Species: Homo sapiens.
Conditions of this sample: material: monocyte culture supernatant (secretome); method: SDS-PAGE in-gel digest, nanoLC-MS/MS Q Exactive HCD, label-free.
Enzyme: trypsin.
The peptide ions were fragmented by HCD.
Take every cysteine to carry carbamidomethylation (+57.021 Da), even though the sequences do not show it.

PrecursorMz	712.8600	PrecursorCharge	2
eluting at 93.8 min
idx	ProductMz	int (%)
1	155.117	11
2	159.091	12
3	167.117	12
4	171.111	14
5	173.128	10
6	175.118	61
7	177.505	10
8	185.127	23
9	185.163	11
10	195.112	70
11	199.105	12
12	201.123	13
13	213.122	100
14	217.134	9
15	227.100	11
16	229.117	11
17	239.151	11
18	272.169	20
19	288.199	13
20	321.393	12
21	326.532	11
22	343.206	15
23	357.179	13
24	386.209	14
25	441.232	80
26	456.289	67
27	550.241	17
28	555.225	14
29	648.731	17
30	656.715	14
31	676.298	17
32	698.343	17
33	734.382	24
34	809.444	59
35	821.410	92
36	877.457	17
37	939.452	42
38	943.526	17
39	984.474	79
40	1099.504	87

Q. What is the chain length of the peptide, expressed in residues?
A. Residue count: 12.

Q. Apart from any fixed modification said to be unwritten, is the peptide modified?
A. Yes: acetylation on the N-terminus.

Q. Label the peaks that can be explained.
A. 171.111 int. GL | 175.118 y1 | 185.127 a2 | 195.112 b2-H2O | 201.123 int. LD-CO | 213.122 b2 | 229.117 int. LD | 272.169 y2 | 343.206 y3 | 441.232 b4 | 456.289 y4 | 734.382 y6 | 821.410 y7 | 984.474 y8 | 1099.504 y9

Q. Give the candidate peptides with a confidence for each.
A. [Acetyl]-LGLDYSYDLAPR (confidence 0.99)